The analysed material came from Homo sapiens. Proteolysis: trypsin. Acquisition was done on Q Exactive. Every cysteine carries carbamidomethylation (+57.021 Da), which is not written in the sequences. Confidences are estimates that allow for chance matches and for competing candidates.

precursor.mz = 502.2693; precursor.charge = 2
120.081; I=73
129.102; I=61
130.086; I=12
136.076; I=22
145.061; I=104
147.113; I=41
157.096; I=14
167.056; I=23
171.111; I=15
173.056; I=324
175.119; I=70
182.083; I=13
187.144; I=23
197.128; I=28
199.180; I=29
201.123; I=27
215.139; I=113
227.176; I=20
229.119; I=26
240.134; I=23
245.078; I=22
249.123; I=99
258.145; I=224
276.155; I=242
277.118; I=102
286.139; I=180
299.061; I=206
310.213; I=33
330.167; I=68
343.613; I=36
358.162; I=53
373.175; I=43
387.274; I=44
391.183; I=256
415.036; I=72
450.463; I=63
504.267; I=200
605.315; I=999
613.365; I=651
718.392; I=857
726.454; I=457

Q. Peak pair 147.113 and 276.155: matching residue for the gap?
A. Measured gap 129.042 versus residue mass 129.043: a match to glutamate (E).

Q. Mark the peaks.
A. 147.113 [y1 +K], 276.155 [y2 +E], 391.183 [y3 +D], 504.267 [y4 +L], 605.315 [y5 +T], 718.392 [y6 +L], 173.056 [b1 +(carb)-E], 286.139 [b2 +L], 129.102 [y1-H2O], 130.086 [y1-NH3], 373.175 [y3-H2O], 145.061 [a1], 258.145 [a2], 187.144 [internal LT-CO], 197.128 [internal LT-H2O], 199.180 [internal LL-CO], 201.123 [internal LD-CO], 215.139 [internal LT], 227.176 [internal LL], 229.119 [internal LD], 245.078 [internal DE], 330.167 [internal TLD], 358.162 [internal LDE]

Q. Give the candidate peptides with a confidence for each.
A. (carb)-ELLTLDEK
How sure: highly likely, 90%
Other contenders: none close

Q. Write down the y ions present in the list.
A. y1, y2, y3, y4, y5 and y6.

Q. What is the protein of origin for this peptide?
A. Small ribosomal subunit protein uS4 (RPS9, P46781), residues 59 to 66.

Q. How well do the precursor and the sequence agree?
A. theoretical_mz=502.2689; error=+0.7 ppm.